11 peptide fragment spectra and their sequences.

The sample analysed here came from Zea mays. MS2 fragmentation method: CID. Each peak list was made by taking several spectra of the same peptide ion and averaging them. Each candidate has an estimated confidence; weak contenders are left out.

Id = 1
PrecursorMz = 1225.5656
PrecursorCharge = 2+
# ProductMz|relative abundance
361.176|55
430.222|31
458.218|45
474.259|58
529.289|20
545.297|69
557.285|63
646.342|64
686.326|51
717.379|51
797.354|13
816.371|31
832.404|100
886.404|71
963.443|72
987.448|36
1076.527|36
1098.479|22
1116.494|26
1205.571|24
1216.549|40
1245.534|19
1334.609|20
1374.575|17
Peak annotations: 361.176 -> y3 +ADR, 474.259 -> y4 +L, 545.297 -> y5 +A, 646.342 -> y6 +T, 717.379 -> y7 +A, 832.404 -> y8 +D, 963.443 -> y9 +M, 1076.527 -> y10 +L, 1205.571 -> y11 +E, 1334.609 -> y12 +E, 458.218 -> b5, 557.285 -> b6 +V, 686.326 -> b7 +E, 886.404 -> b9 +EA, 987.448 -> b10 +T, 1116.494 -> b11 +E, 1245.534 -> b12 +E, 1374.575 -> b13 +E, 797.354 -> b8-H2O, 1098.479 -> b11-H2O, 430.222 -> a5, 529.289 -> a6, 1216.549 -> precursor-H2O++
Top hit: ATDGIVEEATEEELMDATALADR
How sure: firm
Runners-up: none in contention

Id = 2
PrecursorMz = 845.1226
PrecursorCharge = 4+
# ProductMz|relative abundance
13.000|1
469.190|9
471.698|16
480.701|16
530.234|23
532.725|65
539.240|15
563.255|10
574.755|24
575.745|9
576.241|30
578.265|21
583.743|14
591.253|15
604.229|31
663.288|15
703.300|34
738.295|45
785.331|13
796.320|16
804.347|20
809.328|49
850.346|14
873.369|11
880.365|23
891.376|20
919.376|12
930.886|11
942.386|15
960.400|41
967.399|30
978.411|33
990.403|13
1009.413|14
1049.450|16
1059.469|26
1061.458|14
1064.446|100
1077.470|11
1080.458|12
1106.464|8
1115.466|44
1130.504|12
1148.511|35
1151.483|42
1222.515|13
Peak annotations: 578.265 -> y5, 738.295 -> y6 +C(cam), 809.328 -> y7 +A, 880.365 -> y8 +A, 967.399 -> y9 +S, 1064.446 -> y10 +P, 532.725 -> y10++, 1151.483 -> y11 +S, 576.241 -> y11++, 1222.515 -> y12 +A, 1115.466 -> y22++, 604.229 -> b6, 703.300 -> b7 +V, 804.347 -> b8 +T, 891.376 -> b9 +S, 978.411 -> b10 +S, 1077.470 -> b11 +V, 1148.511 -> b12 +A, 1106.464 -> y22-H2O++, 873.369 -> b9-H2O, 960.400 -> b10-H2O, 1059.469 -> b11-H2O, 1130.504 -> b12-H2O, 591.253 -> int. PC(cam)LGY
Top hit: AVSC(cam)GEVTSSVAPC(cam)LGYAMGSAASPSAAC(cam)C(cam)SGVR
How sure: good
Runners-up: none in contention

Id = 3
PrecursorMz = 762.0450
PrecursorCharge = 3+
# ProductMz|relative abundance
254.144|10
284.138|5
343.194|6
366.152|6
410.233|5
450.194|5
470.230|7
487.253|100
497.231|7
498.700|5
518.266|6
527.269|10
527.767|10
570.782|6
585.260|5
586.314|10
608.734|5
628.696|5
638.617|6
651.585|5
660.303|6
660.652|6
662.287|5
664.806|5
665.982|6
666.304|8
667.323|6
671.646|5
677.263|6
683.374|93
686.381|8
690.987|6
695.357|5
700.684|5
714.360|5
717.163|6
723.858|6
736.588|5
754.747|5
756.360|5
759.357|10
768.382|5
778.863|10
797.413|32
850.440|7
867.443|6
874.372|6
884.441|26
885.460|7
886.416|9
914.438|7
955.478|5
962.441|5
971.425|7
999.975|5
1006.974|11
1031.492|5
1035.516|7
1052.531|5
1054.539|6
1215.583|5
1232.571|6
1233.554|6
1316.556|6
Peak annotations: 487.253 -> y5, 586.314 -> y6 +V, 683.374 -> y7 +P, 797.413 -> y8 +N, 884.441 -> y9 +S, 955.478 -> y10 +A, 1052.531 -> y11 +P, 1006.974 -> y20++, 671.646 -> y20+++, 768.382 -> b8, 867.443 -> b9 +V, 1232.571 -> b12 +YDS, 470.230 -> y5-NH3, 1035.516 -> y11-NH3, 254.144 -> b3-H2O, 756.360 -> precursor-NH3+++, 410.233 -> int. VPVN, 497.231 -> int. PVNAD, 1233.554 -> b12 13C
Top hit: ATVPVNADVYDSPASNPVPSAGR
How sure: good
Runners-up: none in contention

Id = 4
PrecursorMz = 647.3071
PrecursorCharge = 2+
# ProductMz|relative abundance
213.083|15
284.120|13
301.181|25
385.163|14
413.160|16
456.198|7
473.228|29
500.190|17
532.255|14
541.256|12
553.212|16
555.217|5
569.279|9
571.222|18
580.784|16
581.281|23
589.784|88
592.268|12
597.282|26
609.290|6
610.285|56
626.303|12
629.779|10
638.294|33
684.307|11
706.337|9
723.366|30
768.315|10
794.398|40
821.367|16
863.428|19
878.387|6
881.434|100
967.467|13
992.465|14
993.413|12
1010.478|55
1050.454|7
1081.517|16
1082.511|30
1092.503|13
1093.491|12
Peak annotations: 301.181 -> y3 +GPK, 473.228 -> y5 +GD, 610.285 -> y6 +H, 723.366 -> y7 +L, 794.398 -> y8 +A, 881.434 -> y9 +S, 1010.478 -> y10 +E, 1081.517 -> y11 +A, 541.256 -> y11++, 589.784 -> y12++ +P, 213.083 -> b2 +DP, 284.120 -> b3 +A, 413.160 -> b4 +E, 500.190 -> b5 +S, 571.222 -> b6 +A, 684.307 -> b7 +L, 821.367 -> b8 +H, 878.387 -> b9 +G, 993.413 -> b10 +D, 456.198 -> y5-NH3, 592.268 -> y6-H2O, 706.337 -> y7-NH3, 863.428 -> y9-H2O, 992.465 -> y10-H2O, 532.255 -> y11-H2O++, 580.784 -> y12-H2O++, 553.212 -> b6-H2O, 385.163 -> a4, 638.294 -> precursor-H2O++, 569.279 -> int. PAESAL
Top hit: DPAESALHGDGPK
How sure: firm
Runners-up: none in contention

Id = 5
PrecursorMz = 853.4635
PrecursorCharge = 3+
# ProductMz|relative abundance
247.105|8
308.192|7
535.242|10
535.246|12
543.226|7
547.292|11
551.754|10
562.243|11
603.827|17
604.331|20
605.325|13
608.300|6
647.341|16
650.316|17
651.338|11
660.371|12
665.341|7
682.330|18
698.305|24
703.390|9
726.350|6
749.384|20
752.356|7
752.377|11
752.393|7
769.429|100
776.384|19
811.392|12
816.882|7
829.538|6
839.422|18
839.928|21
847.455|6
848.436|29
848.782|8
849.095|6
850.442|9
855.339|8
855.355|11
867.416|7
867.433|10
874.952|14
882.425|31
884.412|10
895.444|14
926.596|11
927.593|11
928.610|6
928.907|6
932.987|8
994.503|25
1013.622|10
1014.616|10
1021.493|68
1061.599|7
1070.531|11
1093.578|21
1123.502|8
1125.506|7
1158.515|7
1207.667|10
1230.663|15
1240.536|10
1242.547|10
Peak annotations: 829.538 -> y7, 926.596 -> y8 +P, 1013.622 -> y9 +S, 1230.663 -> y11 +GC(cam), 769.429 -> y14++ +PPI, 650.316 -> b7, 749.384 -> b8 +V, 1021.493 -> b11 +TGN, 608.300 -> b13++ +PP, 816.882 -> b17++, 1070.531 -> b22-H2O++, 847.455 -> precursor-H2O+++, 308.192 -> int. PPI, 927.593 -> y8 13C, 928.610 -> y8 13C2, 1014.616 -> y9 13C
Top hit: DGAAHVVVTGNPPIGC(cam)SPTLLTLLR
How sure: good
Runners-up: none in contention

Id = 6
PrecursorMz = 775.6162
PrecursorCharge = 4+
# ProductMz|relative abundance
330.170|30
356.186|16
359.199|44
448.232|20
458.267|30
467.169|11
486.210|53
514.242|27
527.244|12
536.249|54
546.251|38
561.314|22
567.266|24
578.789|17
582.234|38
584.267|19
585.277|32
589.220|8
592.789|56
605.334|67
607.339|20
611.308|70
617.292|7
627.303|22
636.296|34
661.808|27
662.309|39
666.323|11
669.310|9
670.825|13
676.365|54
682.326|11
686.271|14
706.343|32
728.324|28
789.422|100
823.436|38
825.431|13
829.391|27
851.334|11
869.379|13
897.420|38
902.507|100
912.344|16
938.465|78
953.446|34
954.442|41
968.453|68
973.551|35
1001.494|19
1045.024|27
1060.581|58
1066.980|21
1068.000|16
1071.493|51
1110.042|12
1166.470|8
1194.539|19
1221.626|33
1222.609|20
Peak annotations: 359.199 -> y3 +SPR, 458.267 -> y4 +V, 605.334 -> y5 +F, 676.365 -> y6 +A, 823.436 -> y7 +F, 938.465 -> y8 +D, 1221.626 -> y11 +PSV, 611.308 -> y11++, 953.446 -> y17++, 514.242 -> b5, 585.277 -> b6 +A, 682.326 -> b7 +P, 897.420 -> b10 +SAG, 968.453 -> b11 +A, 1194.539 -> b13 +PE, 330.170 -> y6-NH3++, 567.266 -> b6-H2O, 546.251 -> int. PSVDF, 582.234 -> int. PEPEE, 617.292 -> int. PSVDFA, 1222.609 -> y11 13C
Top hit: AVEVDAPSAGAPEPEEAEEPSVDFAFVSPR
How sure: good
Runners-up: none in contention

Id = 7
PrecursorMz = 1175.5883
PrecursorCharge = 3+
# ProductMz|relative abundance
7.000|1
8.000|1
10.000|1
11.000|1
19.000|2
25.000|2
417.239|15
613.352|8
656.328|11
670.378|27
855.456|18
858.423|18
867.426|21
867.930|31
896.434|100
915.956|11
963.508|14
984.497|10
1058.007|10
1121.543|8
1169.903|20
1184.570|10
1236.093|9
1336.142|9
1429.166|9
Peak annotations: 417.239 -> y3 +ELR, 613.352 -> y5 +PV, 670.378 -> y6 +G, 855.456 -> y8 +GQ, 984.497 -> y9 +E, 1184.570 -> y11 +EA, 896.434 -> y18++, 656.328 -> b6, 963.508 -> b9 +PPL, 867.426 -> b17++, 915.956 -> b18++ +P, 1121.543 -> b23++, 858.423 -> b17-H2O++, 1169.903 -> precursor-NH3+++, 867.930 -> b17++ 13C
Top hit: AEAEVRPPLPVSAAESEPPDAGAVEAEGQGPVELR
How sure: good
Runners-up: none in contention

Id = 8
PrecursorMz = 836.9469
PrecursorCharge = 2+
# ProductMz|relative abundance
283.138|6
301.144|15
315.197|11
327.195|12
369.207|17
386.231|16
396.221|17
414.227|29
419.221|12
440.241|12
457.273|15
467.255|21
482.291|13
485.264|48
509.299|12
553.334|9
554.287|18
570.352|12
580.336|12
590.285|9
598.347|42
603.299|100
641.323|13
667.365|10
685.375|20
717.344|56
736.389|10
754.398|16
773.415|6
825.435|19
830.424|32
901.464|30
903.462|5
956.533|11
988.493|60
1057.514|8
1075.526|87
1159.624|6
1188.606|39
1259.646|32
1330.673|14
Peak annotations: 419.221 -> y4, 603.299 -> y6 +PS, 717.344 -> y7 +N, 830.424 -> y8 +L, 901.464 -> y9 +A, 988.493 -> y10 +S, 1075.526 -> y11 +S, 1188.606 -> y12 +L, 1259.646 -> y13 +A, 1330.673 -> y14 +A, 414.227 -> b5, 485.264 -> b6 +A, 598.347 -> b7 +L, 685.375 -> b8 +S, 956.533 -> b11 +SAL, 1057.514 -> y11-H2O, 396.221 -> b5-H2O, 467.255 -> b6-H2O, 580.336 -> b7-H2O, 667.365 -> b8-H2O, 754.398 -> b9-H2O, 825.435 -> b10-H2O, 386.231 -> a5, 457.273 -> a6, 570.352 -> a7, 327.195 -> int. ALAA
Top hit: ASALAALSSALNPSSQGK
How sure: firm
Runners-up: none in contention

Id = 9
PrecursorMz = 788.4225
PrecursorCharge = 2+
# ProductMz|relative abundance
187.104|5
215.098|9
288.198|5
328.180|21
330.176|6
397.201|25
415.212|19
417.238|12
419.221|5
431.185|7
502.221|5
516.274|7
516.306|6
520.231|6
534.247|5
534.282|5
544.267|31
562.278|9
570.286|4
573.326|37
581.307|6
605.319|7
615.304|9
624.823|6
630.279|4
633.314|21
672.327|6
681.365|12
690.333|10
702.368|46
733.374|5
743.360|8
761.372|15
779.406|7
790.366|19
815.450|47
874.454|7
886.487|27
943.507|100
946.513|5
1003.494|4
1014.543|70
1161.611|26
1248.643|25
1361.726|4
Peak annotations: 288.198 -> y2 +LR, 417.238 -> y3 +E, 516.306 -> y4 +V, 573.326 -> y5 +G, 702.368 -> y6 +E, 815.450 -> y7 +L, 886.487 -> y8 +A, 943.507 -> y9 +G, 1014.543 -> y10 +A, 1161.611 -> y11 +F, 581.307 -> y11++, 1248.643 -> y12 +S, 624.823 -> y12++, 1361.726 -> y13 +L, 681.365 -> y13++, 215.098 -> b2 +DV, 328.180 -> b3 +L, 415.212 -> b4 +S, 562.278 -> b5 +F, 633.314 -> b6 +A, 690.333 -> b7 +G, 761.372 -> b8 +A, 874.454 -> b9 +L, 1003.494 -> b10 +E, 397.201 -> b4-H2O, 544.267 -> b5-H2O, 615.304 -> b6-H2O, 672.327 -> b7-H2O, 743.360 -> b8-H2O, 187.104 -> a2, 534.282 -> a5, 605.319 -> a6, 733.374 -> a8, 779.406 -> precursor-H2O++, 419.221 -> int. LSFA
Top hit: DVLSFAGALEGVELR
How sure: firm
Runners-up: none in contention

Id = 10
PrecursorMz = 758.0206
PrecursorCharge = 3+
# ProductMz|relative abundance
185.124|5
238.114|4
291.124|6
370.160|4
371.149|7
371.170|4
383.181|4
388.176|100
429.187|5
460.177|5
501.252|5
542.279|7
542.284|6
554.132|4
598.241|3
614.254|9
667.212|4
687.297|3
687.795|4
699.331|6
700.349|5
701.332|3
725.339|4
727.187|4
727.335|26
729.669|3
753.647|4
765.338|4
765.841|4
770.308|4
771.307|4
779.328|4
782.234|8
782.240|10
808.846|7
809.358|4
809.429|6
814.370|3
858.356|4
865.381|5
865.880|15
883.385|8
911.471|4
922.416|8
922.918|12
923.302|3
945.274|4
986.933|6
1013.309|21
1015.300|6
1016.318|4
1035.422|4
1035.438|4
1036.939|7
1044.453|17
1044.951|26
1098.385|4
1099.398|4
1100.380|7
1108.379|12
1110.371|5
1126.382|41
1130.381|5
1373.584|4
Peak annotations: 809.429 -> y6, 1373.584 -> y11, 687.297 -> y11++, 765.338 -> y13++ +GV, 808.846 -> y14++ +S, 865.880 -> y15++ +N, 922.416 -> y16++ +I, 986.933 -> y17++ +E, 1044.453 -> y18++ +D, 185.124 -> b2 +AL, 429.187 -> b4 +DE, 542.284 -> b5 +I, 1035.438 -> y18-H2O++, 725.339 -> b7-H2O, 687.795 -> y11++ 13C, 765.841 -> y13++ 13C, 809.358 -> y14++ 13C, 922.918 -> y16++ 13C, 1044.951 -> y18++ 13C
Top hit: ALDEINSGVC(cam)DGMTYEEIKK
How sure: good
Runners-up: none in contention

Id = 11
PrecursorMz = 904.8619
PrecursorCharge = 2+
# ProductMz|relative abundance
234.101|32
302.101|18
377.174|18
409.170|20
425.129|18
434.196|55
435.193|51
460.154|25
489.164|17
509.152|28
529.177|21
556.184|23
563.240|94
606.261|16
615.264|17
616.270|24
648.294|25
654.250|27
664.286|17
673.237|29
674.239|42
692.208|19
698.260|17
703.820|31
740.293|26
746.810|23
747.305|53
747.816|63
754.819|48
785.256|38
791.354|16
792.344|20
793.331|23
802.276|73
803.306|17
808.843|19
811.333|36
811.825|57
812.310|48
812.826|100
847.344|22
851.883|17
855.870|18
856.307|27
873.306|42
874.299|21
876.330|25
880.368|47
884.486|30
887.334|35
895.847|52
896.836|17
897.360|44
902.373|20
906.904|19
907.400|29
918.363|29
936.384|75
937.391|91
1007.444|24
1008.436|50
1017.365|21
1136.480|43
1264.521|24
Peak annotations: 377.174 -> y3 +SDR, 434.196 -> y4 +G, 563.240 -> y5 +E, 664.286 -> y6 +T, 792.344 -> y8 +GA, 936.384 -> y10 +GS, 1007.444 -> y11 +A, 1136.480 -> y12 +E, 1264.521 -> y13 +Q, 811.825 -> y17++, 847.344 -> y18++ +A, 302.101 -> b3 +DAN(deam), 673.237 -> b7, 802.276 -> b8 +E, 873.306 -> b9 +A, 1017.365 -> b11 +GS, 803.306 -> y17-NH3++, 785.256 -> b8-NH3, 856.307 -> b9-NH3, 895.847 -> precursor-H2O++, 874.299 -> b9 13C
Top hit: DAN(deam)GEGQEAGSGATEGSDR
How sure: firm
Runners-up: none in contention